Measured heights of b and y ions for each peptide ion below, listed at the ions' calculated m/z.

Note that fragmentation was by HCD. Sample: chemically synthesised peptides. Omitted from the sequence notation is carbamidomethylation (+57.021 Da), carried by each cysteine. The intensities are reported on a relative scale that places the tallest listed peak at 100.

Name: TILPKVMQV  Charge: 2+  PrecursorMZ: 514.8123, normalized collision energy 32
{118.0863, 10} <y1>
{215.1390, 100} <b2>
{246.1448, 6} <y2>
{328.2231, 5} <b3>
{351.2044, 5} <y6 2+>
{377.1853, 6} <y3>
{407.7464, 3} <y7 2+>
{476.2537, 3} <y4>
{604.3487, 10} <y5>
{652.4392, 2} <b6>
{701.4014, 81} <y6>
{783.4797, 5} <b7>
{814.4855, 54} <y7>
{911.5383, 4} <b8>

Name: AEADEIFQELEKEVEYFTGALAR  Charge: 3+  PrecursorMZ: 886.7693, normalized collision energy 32
{175.1190, 22} <y1>
{201.0870, 100} <b2>
{246.1561, 10} <y2>
{272.1241, 22} <b3>
{294.6768, 1} <y6 2+>
{359.2401, 11} <y3>
{368.2110, 1} <y7 2+>
{387.1510, 18} <b4>
{430.2773, 10} <y4>
{487.2987, 66} <y5>
{516.1936, 26} <b5>
{588.3464, 85} <y6>
{629.2777, 19} <b6>
{692.3670, 10} <y12 2+>
{702.3381, 2} <b12 2+>
{735.4148, 76} <y7>
{756.8883, 3} <y13 2+>
{766.8594, 7} <b13 2+>
{776.3461, 7} <b7>
{813.4303, 5} <y14 2+>
{816.3936, 2} <b14 2+>
{877.9516, 11} <y15 2+>
{880.9149, 2} <b15 2+>
{898.4781, 74} <y8>
{941.9809, 10} <y16 2+>
{1015.5151, 48} <y17 2+>
{1027.5208, 85} <y9>
{1033.4473, 7} <b9>
{1072.0571, 16} <y18 2+>
{1126.5891, 34} <y10>
{1136.5785, 11} <y19 2+>
{1146.5314, 6} <b10>
{1194.0919, 15} <y20 2+>
{1229.6105, 28} <y21 2+>
{1255.6317, 30} <y11>
{1275.5740, 6} <b11>
{1383.7267, 17} <y12>
{1403.6689, 2} <b12>
{1512.7693, 12} <y13>
{1532.7115, 7} <b13>
{1625.8534, 5} <y14>
{1631.7799, 2} <b14>
{1754.8960, 3} <y15>
{1760.8225, 2} <b15>
{1882.9545, 2} <y16>

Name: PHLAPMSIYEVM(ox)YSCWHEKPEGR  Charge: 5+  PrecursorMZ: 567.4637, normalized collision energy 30
{175.1190, 6} <y1>
{232.1404, 16} <y2>
{235.1190, 33} <b2>
{258.6501, 17} <b5 2+>
{348.2030, 12} <b3>
{367.6863, 9} <b7 2+>
{419.2401, 62} <b4>
{426.7198, 12} <y7 2+>
{458.2358, 33} <y4>
{483.5507, 11} <y11 3+>
{516.2929, 18} <b5>
{519.7594, 10} <y8 2+>
{532.5625, 35} <y12 3+>
{565.5853, 37} <y13 3+>
{586.3307, 19} <y5>
{599.7747, 22} <y9 2+>
{643.2908, 68} <y10 2+>
{647.3334, 25} <b6>
{662.9540, 24} <y15 3+>
{715.3734, 19} <y6>
{724.8224, 100} <y11 2+>
{734.3654, 54} <b7>
{798.3401, 66} <y12 2+>
{847.4495, 27} <b8>
{847.8743, 51} <y13 2+>
{852.4323, 14} <y7>
{912.3956, 17} <y14 2+>
{993.9273, 8} <y15 2+>

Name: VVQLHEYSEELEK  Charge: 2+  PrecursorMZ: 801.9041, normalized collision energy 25
{147.1128, 26} <y1>
{199.1441, 18} <b2>
{276.1554, 22} <y2>
{327.2027, 77} <b3>
{389.2395, 18} <y3>
{440.2867, 17} <b4>
{518.2820, 13} <y4>
{577.3456, 26} <b5>
{582.2644, 31} <y9 2+>
{607.7880, 11} <b10 2+>
{638.8064, 21} <y10 2+>
{647.3246, 3} <y5>
{664.3301, 2} <b11 2+>
{702.8357, 80} <y11 2+>
{706.3882, 29} <b6>
{734.3567, 15} <y6>
{752.3699, 37} <y12 2+>
{869.4516, 13} <b7>
{897.4200, 38} <y7>
{956.4836, 7} <b8>
{1026.4626, 53} <y8>
{1085.5262, 10} <b9>
{1163.5215, 100} <y9>
{1214.5688, 33} <b10>
{1276.6056, 43} <y10>
{1327.6528, 23} <b11>
{1404.6642, 20} <y11>
{1456.6954, 22} <b12>

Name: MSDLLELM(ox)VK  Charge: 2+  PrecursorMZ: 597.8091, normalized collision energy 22
{147.1128, 8} <y1>
{219.0798, 37} <b2>
{246.1812, 8} <y2>
{334.1067, 49} <b3>
{374.7173, 1} <y6 2+>
{393.2166, 16} <y3>
{431.2593, 1} <y7 2+>
{447.1908, 39} <b4>
{488.7728, 4} <y8 2+>
{506.3007, 31} <y4>
{532.2888, 15} <y9 2+>
{560.2748, 28} <b5>
{635.3433, 91} <y5>
{689.3174, 11} <b6>
{748.4274, 100} <y6>
{802.4015, 5} <b7>
{861.5114, 22} <y7>
{949.4369, 3} <b8>
{976.5383, 55} <y8>
{1048.5054, 4} <b9>
{1063.5704, 45} <y9>

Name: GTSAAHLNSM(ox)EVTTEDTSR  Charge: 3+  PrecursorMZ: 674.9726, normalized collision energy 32
{159.0764, 8} <b2>
{175.1190, 3} <y1>
{246.1084, 1} <b3>
{262.1510, 3} <y2>
{317.1456, 1} <b4>
{354.6616, 2} <y6 2+>
{363.1987, 16} <y3>
{405.1854, 1} <y7 2+>
{420.2039, 1} <b9 2+>
{478.2256, 14} <y4>
{493.7216, 4} <b10 2+>
{525.2416, 5} <b6>
{558.2429, 7} <b11 2+>
{607.2682, 20} <y5>
{638.3256, 6} <b7>
{658.3010, 3} <b13 2+>
{708.3159, 35} <y6>
{752.3686, 8} <b8>
{773.3461, 7} <b15 2+>
{809.3635, 100} <y7>
{818.3676, 2} <y14 2+>
{839.4006, 9} <b9>
{853.8862, 1} <y15 2+>
{889.4047, 1} <y16 2+>
{908.4319, 18} <y8>
{932.9207, 4} <y17 2+>
{986.4360, 7} <b10>
{1037.4746, 10} <y9>
{1115.4786, 20} <b11>
{1214.5470, 3} <b12>
{1271.5420, 1} <y11>
{1385.5850, 1} <y12>
{1498.6689, 1} <y13>

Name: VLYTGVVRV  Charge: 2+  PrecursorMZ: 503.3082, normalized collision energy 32
{213.1598, 27} <b2>
{274.1874, 2} <y2>
{315.7003, 1} <y6 2+>
{373.2558, 5} <y3>
{376.2231, 2} <b3>
{397.2320, 1} <y7 2+>
{444.7687, 4} <b8 2+>
{472.3242, 4} <y4>
{477.2708, 1} <b4>
{529.3456, 37} <y5>
{630.3933, 52} <y6>
{793.4567, 100} <y7>
{888.5302, 1} <b8>
{906.5407, 12} <y8>

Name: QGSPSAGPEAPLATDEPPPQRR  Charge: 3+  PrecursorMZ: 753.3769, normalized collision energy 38
{175.1190, 49} <y1>
{186.0873, 42} <b2>
{273.1194, 31} <b3>
{327.1957, 10} <y5 2+>
{375.7221, 71} <y6 2+>
{440.2434, 21} <y7 2+>
{688.8677, 48} <y12 2+>
{724.3862, 56} <y13 2+>
{750.4370, 100} <y6>
{837.4339, 48} <y15 2+>
{865.9446, 75} <y16 2+>
{879.4796, 40} <y7>
{901.4632, 53} <y17 2+>
{944.9792, 49} <y18 2+>
{993.5056, 65} <y19 2+>
{994.5065, 38} <y8>
{1037.0216, 9} <y20 2+>

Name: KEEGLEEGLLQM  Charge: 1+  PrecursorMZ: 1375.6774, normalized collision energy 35
{258.1448, 24} <b2>
{278.1169, 17} <y2>
{387.1874, 24} <b3>
{391.2010, 9} <y3>
{444.2089, 11} <b4>
{557.2930, 60} <b5>
{561.3065, 2} <y5>
{686.3356, 68} <b6>
{690.3491, 4} <y6>
{815.3781, 61} <b7>
{819.3917, 4} <y7>
{872.3996, 42} <b8>
{985.4836, 100} <b9>
{1098.5677, 75} <b10>
{1226.6263, 32} <b11>

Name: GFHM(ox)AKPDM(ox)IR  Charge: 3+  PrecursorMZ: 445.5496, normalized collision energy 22
{175.1190, 6} <y1>
{205.0972, 9} <b2>
{288.2030, 5} <y2>
{324.1627, 52} <y5 2+>
{342.1561, 21} <b3>
{344.6654, 34} <b6 2+>
{423.7287, 23} <y7 2+>
{435.2384, 9} <y3>
{450.7053, 13} <b8 2+>
{489.1915, 12} <b4>
{497.2464, 44} <y8 2+>
{550.2654, 9} <y4>
{560.2286, 11} <b5>
{565.7759, 100} <y9 2+>
{647.3181, 54} <y5>
{688.3235, 11} <b6>

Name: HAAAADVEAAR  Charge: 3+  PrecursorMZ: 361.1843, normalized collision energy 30
{159.1002, 3} <y3 2+>
{175.1190, 55} <y1>
{209.1033, 60} <b2>
{246.1561, 23} <y2>
{280.1404, 21} <b3>
{317.1932, 77} <y3>
{351.1775, 43} <b4>
{422.2146, 30} <b5>
{446.2358, 100} <y4>
{537.2416, 87} <b6>
{545.3042, 12} <y5>
{636.3100, 9} <b7>
{660.3311, 6} <y6>

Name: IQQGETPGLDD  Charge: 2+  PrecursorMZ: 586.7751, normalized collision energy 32
{134.0448, 22} <y1>
{242.1499, 28} <b2>
{249.0717, 79} <y2>
{362.1558, 4} <y3>
{370.2085, 16} <b3>
{419.1772, 5} <y4>
{427.2299, 4} <b4>
{516.2300, 100} <y5>
{556.2725, 11} <b5>
{617.2777, 51} <y6>
{657.3203, 13} <b6>
{811.3945, 23} <b8>
{924.4785, 9} <b9>

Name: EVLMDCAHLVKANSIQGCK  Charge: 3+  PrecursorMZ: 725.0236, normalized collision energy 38
{147.1128, 41} <y1>
{229.1183, 100} <b2>
{307.1435, 48} <y2>
{342.2024, 11} <b3>
{364.1649, 95} <y3>
{492.2235, 51} <y4>
{503.2609, 16} <y9 2+>
{605.3076, 24} <y5>
{677.8666, 24} <y12 2+>
{692.3396, 30} <y6>
{713.3852, 4} <y13 2+>
{793.4005, 20} <y14 2+>
{806.3825, 35} <y7>
{850.9140, 24} <y15 2+>
{877.4196, 73} <y8>
{916.4342, 32} <y16 2+>
{972.9763, 27} <y17 2+>
{1005.5146, 64} <y9>
{1104.5830, 56} <y10>
{1217.6671, 31} <y11>
{1354.7260, 10} <y12>

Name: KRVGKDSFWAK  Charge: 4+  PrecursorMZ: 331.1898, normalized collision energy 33
{147.1128, 100} <y1>
{218.1499, 94} <y2>
{221.1503, 6} <b4 2+>
{285.1977, 10} <b5 2+>
{285.2033, 10} <b2>
{342.7112, 7} <b6 2+>
{386.2272, 9} <b7 2+>
{404.2292, 41} <y3>
{441.2932, 55} <b4>
{459.7614, 4} <b8 2+>
{551.2977, 5} <y4>
{569.3882, 9} <b5>
{684.4152, 9} <b6>